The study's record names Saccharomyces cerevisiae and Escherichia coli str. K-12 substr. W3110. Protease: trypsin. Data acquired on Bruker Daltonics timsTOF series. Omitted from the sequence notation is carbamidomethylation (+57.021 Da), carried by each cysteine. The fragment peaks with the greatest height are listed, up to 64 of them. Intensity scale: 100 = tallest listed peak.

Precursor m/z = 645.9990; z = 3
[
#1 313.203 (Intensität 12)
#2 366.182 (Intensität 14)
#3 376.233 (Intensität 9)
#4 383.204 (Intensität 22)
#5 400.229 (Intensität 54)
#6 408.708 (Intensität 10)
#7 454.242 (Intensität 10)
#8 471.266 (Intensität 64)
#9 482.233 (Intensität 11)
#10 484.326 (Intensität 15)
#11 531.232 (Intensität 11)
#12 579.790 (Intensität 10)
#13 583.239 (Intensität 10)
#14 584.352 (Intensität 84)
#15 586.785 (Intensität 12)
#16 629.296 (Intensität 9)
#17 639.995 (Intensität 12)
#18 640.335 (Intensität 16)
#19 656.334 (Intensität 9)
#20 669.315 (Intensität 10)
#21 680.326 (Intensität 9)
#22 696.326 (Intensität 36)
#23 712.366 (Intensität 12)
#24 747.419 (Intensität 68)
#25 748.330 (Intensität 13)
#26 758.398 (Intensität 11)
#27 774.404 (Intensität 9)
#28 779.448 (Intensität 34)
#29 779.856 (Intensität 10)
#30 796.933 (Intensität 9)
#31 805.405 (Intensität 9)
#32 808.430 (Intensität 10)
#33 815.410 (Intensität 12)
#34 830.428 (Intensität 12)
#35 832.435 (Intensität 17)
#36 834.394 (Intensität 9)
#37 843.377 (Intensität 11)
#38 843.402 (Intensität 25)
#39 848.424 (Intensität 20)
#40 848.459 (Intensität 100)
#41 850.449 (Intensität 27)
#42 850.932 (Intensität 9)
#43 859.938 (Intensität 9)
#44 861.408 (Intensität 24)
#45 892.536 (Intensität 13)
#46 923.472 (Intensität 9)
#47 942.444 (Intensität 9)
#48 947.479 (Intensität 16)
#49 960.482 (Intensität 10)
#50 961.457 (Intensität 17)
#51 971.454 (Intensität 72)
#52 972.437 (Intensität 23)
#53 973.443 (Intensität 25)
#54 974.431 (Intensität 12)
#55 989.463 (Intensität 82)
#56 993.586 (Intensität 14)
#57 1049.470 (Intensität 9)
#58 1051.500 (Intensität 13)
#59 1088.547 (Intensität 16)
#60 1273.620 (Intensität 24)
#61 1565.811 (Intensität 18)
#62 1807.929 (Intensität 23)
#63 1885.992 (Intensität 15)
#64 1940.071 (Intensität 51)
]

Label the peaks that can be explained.
y3: 400.229
y4: 471.266
y5: 584.352
y6: 747.419
y7: 848.459
y13: 1565.811
y15: 1807.929
b5: 656.334
b8: 989.463
b9: 1088.547
y3-NH3: 383.204
y4-NH3: 454.242
y13-H2O 2+: 774.404
b6-NH3: 696.326
b7-NH3: 843.402
b8-H2O: 971.454
b8-NH3: 972.437
b10-NH3 2+: 586.785
parent-H2O 3+: 639.995
parent-NH3 3+: 640.335
b8-NH3 isotope: 973.443

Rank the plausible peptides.
QLEREGFEVTYLAPQR
Posterior probability: 0.99
Lower-ranked matches: none close